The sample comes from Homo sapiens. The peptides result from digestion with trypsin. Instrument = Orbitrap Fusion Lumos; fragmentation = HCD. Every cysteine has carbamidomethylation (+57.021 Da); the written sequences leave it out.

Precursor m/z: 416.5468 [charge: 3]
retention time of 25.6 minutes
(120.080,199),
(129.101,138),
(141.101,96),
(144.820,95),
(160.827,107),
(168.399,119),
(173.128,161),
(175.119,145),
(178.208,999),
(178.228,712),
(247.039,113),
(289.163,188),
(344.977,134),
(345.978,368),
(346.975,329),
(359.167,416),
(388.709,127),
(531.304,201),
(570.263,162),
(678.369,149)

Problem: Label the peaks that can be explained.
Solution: immonium F 120.080, y(1) 175.119, y(2) 289.163, b(3) 359.167, y(3) 531.304, b(5) 570.263, y(4) 678.369

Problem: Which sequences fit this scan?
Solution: RSDPNFK(gg)NR (confident, 99%)

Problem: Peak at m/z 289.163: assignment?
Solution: The peak at m/z 289.163 is y(2): the last 2 residues (NR), charge 1+.